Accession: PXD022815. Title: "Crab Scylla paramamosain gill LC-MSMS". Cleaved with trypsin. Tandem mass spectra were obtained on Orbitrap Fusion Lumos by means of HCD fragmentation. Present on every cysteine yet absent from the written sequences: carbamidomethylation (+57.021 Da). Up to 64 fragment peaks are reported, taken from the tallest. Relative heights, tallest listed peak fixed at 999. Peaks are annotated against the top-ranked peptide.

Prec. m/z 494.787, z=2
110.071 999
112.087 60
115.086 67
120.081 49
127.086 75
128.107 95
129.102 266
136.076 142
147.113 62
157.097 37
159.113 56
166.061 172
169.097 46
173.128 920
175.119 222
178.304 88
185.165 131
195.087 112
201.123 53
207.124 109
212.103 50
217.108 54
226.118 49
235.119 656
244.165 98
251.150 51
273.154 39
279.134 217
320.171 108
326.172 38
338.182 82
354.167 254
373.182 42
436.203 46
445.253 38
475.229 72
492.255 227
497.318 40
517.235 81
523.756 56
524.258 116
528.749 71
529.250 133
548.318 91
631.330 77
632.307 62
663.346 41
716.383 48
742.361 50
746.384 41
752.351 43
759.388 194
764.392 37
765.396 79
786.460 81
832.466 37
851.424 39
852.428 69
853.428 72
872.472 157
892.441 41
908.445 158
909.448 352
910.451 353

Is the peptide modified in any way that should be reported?
None to report.

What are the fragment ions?
y1 +R 175.119 | y2 +Y 338.182 | y4 +PG 492.255 | y7 2+ +LQR 445.253 | b4 497.318 | y2-H2O 320.171 | y4-NH3 475.229 | y5-NH3 631.330 | y6-NH3 759.388 | y7-NH3 872.472 | a2 185.165 | R-NH3 immonium 112.087 | Y immonium 136.076

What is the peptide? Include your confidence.
VLQRPGYR
Estimated confidence: 98%
Also possible: none